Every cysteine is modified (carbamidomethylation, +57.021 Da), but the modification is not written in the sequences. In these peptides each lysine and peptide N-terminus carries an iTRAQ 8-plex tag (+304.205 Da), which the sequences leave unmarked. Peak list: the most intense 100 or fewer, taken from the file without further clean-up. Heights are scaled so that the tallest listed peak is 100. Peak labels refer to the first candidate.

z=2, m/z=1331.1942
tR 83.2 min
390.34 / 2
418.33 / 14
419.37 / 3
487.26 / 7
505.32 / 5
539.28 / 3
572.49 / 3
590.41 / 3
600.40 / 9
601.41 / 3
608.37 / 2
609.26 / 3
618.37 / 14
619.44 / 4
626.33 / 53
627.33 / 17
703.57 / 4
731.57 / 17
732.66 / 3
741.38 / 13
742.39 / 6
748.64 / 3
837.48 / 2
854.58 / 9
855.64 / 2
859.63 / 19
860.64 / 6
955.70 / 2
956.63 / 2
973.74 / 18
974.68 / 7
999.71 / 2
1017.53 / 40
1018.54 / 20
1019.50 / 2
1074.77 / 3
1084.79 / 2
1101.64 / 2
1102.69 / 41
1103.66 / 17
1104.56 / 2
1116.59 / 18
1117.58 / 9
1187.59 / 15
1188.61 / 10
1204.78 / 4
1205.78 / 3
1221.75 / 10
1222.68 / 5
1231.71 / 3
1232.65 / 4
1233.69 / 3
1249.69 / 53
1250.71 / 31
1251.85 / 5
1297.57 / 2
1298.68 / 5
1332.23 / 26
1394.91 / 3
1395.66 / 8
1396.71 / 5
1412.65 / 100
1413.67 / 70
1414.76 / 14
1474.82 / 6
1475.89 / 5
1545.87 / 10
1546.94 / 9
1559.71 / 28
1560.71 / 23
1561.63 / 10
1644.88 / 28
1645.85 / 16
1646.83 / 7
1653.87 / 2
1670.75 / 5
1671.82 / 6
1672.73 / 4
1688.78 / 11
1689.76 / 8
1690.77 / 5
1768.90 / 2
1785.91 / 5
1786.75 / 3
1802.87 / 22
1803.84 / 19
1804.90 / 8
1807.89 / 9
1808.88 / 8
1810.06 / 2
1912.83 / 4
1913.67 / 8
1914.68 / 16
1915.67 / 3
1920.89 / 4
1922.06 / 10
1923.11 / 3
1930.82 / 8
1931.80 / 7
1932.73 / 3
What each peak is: y4 (539.28), y5 (626.33), y6 (741.38), y7 (854.58), y8 (1017.53), y9 (1116.59), y10 (1187.59), y12 (1412.65), y13 (1559.71), y14 (1688.78), y15 (1802.87), b1 (418.33), b2 (505.32), b3 (618.37), b4 (731.57), b5 (859.63), b6 (973.74), b7 (1102.69), b8 (1249.69), b10 (1474.82), b11 (1545.87), b12 (1644.88), b13 (1807.89), y5-H2O (608.37), y5-NH3 (609.26), y7-NH3 (837.48), y11-H2O (1297.57), y11-NH3 (1298.68), y12-NH3 (1395.66), y14-H2O (1670.75), y15-NH3 (1785.91), y16-H2O (1912.83), b2-H2O (487.26), b3-H2O (600.40), b6-H2O (955.70), b6-NH3 (956.63), b7-H2O (1084.79), b8-H2O (1231.71), b8-NH3 (1232.65), a1 (390.34), a3 (590.41), a4 (703.57), a7 (1074.77), a8 (1221.75), b1 13C (419.37), b3 13C (619.44), y5 13C (627.33), b4 13C (732.66), y6 13C (742.39), y7 13C (855.64), b5 13C (860.64), b6 13C (974.68), y8 13C (1018.54), b7 13C (1103.66), y9 13C (1117.58), y10 13C (1188.61), b8-NH3 13C (1233.69), b8 13C (1250.71), y12-NH3 13C (1396.71), y12 13C (1413.67), b10 13C (1475.89), b11 13C (1546.94), y13 13C (1560.71), b12 13C (1645.85), y14 13C (1689.76), y15-NH3 13C (1786.75), y15 13C (1803.84), b13 13C (1808.88)
Proposed peptide: ISLLQNEFPQAVYIDSYNSR
Est. probability: 99%
Alternative assignments: nothing close
Modifications: only the fixed ones | Molecular formula: C113[13C]7H185N30[15N]O37 | Theoretical neutral mass: 2660.3753 Da | Precursor mass error: -0.5 ppm | Matched intensity: 83% | Backbone bonds with an ion: 15 of 19 | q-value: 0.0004 | Measured neutral mass: 2660.374 Da

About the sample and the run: Species of origin: Rattus rattus. Experimental condition: material: INS-1E insulinoma cells; strain: INS-1E. Enzymatic digestion was performed using trypsin. The instrument in this experiment was LTQ Orbitrap Velos; ions were fragmented by CID. Low-resolution MS/MS; allow 0.5 m/z on fragment masses.